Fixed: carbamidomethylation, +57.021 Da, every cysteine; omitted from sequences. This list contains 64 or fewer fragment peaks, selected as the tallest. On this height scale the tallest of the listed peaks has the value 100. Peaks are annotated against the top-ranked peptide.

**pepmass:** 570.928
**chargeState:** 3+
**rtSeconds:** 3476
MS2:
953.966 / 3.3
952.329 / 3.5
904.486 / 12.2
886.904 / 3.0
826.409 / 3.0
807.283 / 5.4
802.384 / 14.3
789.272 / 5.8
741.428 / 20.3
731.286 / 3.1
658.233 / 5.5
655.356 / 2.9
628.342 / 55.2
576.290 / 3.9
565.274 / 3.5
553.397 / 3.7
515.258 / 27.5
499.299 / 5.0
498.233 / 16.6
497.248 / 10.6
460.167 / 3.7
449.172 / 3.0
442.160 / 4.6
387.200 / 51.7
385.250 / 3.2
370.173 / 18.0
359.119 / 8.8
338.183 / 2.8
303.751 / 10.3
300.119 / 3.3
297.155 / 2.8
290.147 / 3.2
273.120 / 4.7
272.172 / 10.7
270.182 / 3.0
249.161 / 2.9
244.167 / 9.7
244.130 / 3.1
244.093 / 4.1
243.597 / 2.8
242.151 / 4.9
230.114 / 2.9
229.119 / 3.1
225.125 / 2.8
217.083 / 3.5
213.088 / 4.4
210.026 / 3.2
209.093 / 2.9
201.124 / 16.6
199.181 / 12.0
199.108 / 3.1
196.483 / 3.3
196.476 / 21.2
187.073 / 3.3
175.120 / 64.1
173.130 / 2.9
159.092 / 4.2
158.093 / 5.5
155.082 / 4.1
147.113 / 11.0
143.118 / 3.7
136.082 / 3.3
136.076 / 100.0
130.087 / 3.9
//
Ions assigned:
y1 +R	175.120
y2 +D	290.147
y3 +P	387.200
y4 +Q	515.258
y5 +I	628.342
y6 +L	741.428
y7 +Y	904.486
b4	359.119
b5 +T	460.167
b8 +SEM	807.283
y1-NH3	158.093
y2-NH3	273.120
y3-NH3	370.173
y4-H2O	497.248
y4-NH3	498.233
b5-H2O	442.160
b7-H2O	658.233
b8-H2O	789.272
b9-H2O	952.329
GE internal	187.073
PD internal	213.088
SE internal	217.083
IQ internal	242.151
GGE internal	244.093
TSEM internal	449.172
imm Y	136.076
Call: N[Deamidated]GGETSEMYLIQPDR
How sure: high, 98%
Lower-ranked matches: none
Molecular formula: C71H111N19O28S
Matched intensity: 69%
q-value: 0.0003
Taxon: Equus caballus
Order taken from the database: N1-E4, S6-M8

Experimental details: This sample is of Equus caballus origin. The sample was digested using trypsin. Acquired on Q Exactive HF.